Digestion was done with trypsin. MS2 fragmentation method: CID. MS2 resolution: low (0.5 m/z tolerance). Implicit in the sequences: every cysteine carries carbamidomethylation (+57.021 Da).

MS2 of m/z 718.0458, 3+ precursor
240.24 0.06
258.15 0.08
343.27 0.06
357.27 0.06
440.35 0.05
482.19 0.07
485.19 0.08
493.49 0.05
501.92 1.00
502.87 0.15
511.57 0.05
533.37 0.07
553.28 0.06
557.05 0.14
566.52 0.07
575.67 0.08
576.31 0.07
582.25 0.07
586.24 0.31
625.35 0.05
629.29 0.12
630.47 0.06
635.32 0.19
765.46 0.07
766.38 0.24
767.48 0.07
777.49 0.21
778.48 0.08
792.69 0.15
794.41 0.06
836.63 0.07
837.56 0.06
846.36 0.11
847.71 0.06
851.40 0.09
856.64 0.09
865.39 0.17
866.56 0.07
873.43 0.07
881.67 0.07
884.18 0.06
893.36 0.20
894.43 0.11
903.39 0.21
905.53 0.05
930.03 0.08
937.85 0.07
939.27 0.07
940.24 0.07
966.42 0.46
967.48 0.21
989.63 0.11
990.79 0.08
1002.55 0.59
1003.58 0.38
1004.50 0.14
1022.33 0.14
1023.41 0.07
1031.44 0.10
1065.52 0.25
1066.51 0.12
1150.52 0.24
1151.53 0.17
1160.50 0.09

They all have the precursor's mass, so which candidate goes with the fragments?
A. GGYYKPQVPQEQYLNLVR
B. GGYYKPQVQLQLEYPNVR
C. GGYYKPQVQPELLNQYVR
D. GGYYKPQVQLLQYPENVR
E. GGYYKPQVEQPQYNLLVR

GGYYKPQVEQPQYNLLVR, option E.

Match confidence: 0.99
Matched peaks: {"y_8^2": 501.92, "b_10^2": 575.67, "a_7": 766.38, "y_6": 777.49, "y_6 isotope": 778.48, "y_13^2": 792.69, "b_7": 794.41, "y_14^2": 856.64, "a_8": 865.39, "b_8": 893.36, "b_8 isotope": 894.43, "y_7": 905.53, "b_17^2": 989.63, "y_8": 1002.55, "y_8 isotope": 1003.58, "b_9": 1022.33, "b_9 isotope": 1023.41, "b_10": 1150.52, "b_10 isotope": 1151.53}